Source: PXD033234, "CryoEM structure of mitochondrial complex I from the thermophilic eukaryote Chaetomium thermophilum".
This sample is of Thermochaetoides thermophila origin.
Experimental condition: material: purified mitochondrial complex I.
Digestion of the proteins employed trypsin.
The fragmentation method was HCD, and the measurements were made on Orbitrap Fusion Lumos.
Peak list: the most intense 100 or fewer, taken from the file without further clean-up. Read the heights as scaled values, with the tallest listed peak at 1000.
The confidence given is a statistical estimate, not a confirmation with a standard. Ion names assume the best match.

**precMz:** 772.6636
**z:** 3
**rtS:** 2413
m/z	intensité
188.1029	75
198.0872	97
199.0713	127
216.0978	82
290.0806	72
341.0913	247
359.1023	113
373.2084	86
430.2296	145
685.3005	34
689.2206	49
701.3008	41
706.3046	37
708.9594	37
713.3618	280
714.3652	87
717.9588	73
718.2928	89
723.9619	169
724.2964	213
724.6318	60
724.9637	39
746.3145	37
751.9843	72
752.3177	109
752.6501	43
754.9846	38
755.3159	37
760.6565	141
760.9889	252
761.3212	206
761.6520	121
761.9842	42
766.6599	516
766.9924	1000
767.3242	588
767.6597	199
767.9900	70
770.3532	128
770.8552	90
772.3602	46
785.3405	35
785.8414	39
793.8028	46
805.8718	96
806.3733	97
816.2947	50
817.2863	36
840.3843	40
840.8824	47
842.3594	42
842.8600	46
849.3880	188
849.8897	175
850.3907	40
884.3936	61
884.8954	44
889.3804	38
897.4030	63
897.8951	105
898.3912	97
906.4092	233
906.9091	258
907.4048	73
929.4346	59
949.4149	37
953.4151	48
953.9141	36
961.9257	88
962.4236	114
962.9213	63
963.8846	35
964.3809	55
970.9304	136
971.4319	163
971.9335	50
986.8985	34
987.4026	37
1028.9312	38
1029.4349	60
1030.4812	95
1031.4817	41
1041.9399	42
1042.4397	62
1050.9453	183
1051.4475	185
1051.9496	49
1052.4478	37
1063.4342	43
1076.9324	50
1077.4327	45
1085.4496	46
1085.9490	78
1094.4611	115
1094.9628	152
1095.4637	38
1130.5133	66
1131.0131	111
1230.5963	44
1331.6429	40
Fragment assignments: no assignments
Candidates: no peptide assigned
Neutral mass: 2314.969 Da